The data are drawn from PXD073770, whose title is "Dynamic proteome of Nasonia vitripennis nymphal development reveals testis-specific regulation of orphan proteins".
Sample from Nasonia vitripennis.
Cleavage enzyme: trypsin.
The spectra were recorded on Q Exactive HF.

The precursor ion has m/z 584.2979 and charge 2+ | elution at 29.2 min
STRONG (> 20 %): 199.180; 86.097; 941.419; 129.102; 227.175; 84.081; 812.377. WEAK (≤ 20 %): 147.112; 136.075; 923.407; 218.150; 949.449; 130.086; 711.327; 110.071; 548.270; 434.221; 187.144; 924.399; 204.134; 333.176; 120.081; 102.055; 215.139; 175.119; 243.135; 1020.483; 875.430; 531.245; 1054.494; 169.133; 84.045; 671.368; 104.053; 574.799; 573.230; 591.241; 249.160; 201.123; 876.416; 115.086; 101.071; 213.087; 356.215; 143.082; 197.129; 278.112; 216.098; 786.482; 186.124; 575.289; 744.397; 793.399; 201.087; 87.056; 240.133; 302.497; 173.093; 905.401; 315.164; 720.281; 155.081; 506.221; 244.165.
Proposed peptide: LIETYNTEGK
Confidence: 0.99
Next best: n/a
Mods: none
Molecular formula: C51H82N12O19
Precursor error: -0.6 ppm
Organism: Nasonia vitripennis
Explained peaks:
y1 +K	147.112
y2 +G	204.134
y3 +E	333.176
y4 +T	434.221
y5 +N	548.270
y6 +Y	711.327
y7 +T	812.377
y8 +E	941.419
y9 +I	1054.494
b2 +LI	227.175
b3 +E	356.215
y1-H2O	129.102
y1-NH3	130.086
y2-H2O	186.124
y3-H2O	315.164
y8-H2O	923.407
y8-NH3	924.399
a2	199.180
precursor-H2O²⁺	575.289
internal IE-CO	215.139
internal NT	216.098
internal IE	243.135
internal YN	278.112
immonium E-H2O	84.045
immonium K-NH3	84.081
immonium L/I	86.097
immonium N	87.056
immonium E	102.055
immonium Y	136.075